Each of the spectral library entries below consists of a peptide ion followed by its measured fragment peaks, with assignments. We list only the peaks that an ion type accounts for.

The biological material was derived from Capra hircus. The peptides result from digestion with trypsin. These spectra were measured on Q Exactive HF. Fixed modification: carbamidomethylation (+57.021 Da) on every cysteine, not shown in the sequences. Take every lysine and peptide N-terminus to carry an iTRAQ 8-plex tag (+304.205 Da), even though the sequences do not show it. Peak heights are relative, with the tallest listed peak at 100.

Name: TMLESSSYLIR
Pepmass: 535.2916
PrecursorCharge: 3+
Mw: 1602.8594
MZ: [102.055,104.053,136.076,175.119,406.256,509.304,519.287,537.297,650.381,651.384,738.417,825.442,954.495]
RelativeIntensity: [100,23,23,25,33,14,15,48,13,18,23,24,14]
assignment: ["imm. E","imm. M","imm. Y","y1","b1","a2","b2-H2O","b2","b3","y5","y6","y7","y8"]
Certainty: very strong, 99%

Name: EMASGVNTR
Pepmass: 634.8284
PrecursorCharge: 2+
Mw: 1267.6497
MZ: [104.053,112.087,158.093,175.119,216.098,259.141,373.182,390.211,406.253,434.252,546.299,565.290,704.373,780.383,835.411,879.455]
RelativeIntensity: [21,18,24,83,21,17,38,14,18,100,25,30,57,55,94,15]
assignment: ["imm. M","imm. R-NH3","y1-NH3","y1","int. NT","y2-NH3","y3-NH3","y3","a1","b1","y5","b2","y7","b5","y8","b6"]
Certainty: very strong, 99%

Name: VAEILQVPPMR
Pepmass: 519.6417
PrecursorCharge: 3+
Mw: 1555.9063
MZ: [101.071,102.056,175.120,242.149,250.635,305.211,386.187,403.215,404.279,475.318,483.240,500.267,576.370,599.330,604.356,710.368,717.446,727.392,840.478]
RelativeIntensity: [14,9,20,10,9,11,14,18,46,34,14,71,10,22,100,14,31,22,14]
assignment: ["imm. Q","imm. E","y1","int. LQ","y4++","intact tag","y3-NH3","y3","b1","b2","y4-NH3","y4","a3","y5","b3","y6-NH3","b4","y6","y7"]
Certainty: very strong, 99%

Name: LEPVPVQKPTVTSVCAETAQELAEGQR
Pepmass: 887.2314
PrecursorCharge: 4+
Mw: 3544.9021
MZ: [101.071,133.042,175.119,232.075,360.200,361.117,418.292,489.240,547.335,560.278,673.364,715.465,743.458,750.470,757.484,802.407,913.445,930.459,953.609,984.093,1001.500,1102.550,1231.600]
RelativeIntensity: [14,24,25,19,50,14,62,24,100,55,49,22,69,80,19,40,15,39,12,14,31,28,14]
assignment: ["imm. Q","imm. C(cam)","y1","int. CA","y3","int. CAE","b1","y4","b2","y5","y6","a4","b4","b8++","int. PVQK","y7","y8-NH3","y8","int. PVPVQK","b13-H2O++","y9","y10","y11"]
Certainty: very strong, 99%

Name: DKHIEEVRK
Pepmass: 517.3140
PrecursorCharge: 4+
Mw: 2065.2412
MZ: [110.071,305.208,330.536,353.745,418.267,420.235,426.770,451.314,495.300,549.674,607.859,616.361,799.458,1077.649]
RelativeIntensity: [100,29,17,72,13,78,44,37,53,22,22,23,24,15]
assignment: ["imm. H","intact tag","b3+++","y3++","y4++","b1","b2++","y1","b3++","y8+++","y7++","b5++","b8-H2O++","y6"]
Certainty: very strong, 99%